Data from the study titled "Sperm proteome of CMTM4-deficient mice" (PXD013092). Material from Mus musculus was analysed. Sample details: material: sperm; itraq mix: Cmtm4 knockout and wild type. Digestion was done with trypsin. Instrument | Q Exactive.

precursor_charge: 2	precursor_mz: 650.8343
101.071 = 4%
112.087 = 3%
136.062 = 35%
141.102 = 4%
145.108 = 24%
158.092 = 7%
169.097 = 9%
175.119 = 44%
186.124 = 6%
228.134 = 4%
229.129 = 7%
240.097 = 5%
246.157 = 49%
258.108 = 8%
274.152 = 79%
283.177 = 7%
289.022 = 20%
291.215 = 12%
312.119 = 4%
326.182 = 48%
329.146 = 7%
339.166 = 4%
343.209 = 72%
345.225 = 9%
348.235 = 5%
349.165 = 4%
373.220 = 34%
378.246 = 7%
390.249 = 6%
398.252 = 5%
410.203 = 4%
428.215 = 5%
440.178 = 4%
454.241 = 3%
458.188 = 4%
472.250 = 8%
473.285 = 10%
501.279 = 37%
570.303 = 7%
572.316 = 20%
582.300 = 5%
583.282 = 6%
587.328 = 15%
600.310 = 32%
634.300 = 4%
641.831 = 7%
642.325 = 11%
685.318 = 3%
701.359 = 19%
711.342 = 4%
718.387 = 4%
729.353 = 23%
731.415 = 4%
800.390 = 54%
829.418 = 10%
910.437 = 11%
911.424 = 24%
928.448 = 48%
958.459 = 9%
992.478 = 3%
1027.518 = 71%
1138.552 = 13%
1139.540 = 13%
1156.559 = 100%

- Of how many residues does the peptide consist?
  It has 10 residues.

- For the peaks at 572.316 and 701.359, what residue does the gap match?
  The match is glutamate (E): gap 129.043, residue mass 129.043.

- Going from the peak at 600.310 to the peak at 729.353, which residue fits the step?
  The two peaks differ by 129.043; this matches glutamate (E), residue mass 129.043.

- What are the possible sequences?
  [iTRAQ4plex]-EVQAEQEPAR
ID confidence: high
Other candidates: none

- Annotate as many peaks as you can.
  101.071 = imm(Q) | 112.087 = imm(R-17) | 141.102 = int(PA-28) | 145.108 = whole tag | 158.092 = y1-17 | 169.097 = int(PA) | 175.119 = y1 | 228.134 = int(VQ) | 229.129 = y2-17 | 240.097 = int(EQ-18) | 246.157 = y2 | 258.108 = int(EQ) | 274.152 = b1 | 326.182 = y3-17 | 329.146 = int(QAE) | 343.209 = y3 | 345.225 = a2 | 373.220 = b2 | 428.215 = int(VQAE) | 454.241 = y4-18 | 458.188 = int(AEQE) | 472.250 = y4 | 473.285 = a3 | 501.279 = b3 | 572.316 = b4 | 582.300 = y5-18 | 583.282 = y5-17 | 600.310 = y5 | 641.831 = p-18^2 | 642.325 = p-17^2 | 701.359 = b5 | 711.342 = y6-18 | 729.353 = y6 | 800.390 = y7 | 829.418 = b6 | 910.437 = y8-18 | 911.424 = y8-17 | 928.448 = y8 | 958.459 = b7 | 1027.518 = y9

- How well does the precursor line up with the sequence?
  By calculation the m/z is 650.8343, which means an error of 0.0 ppm.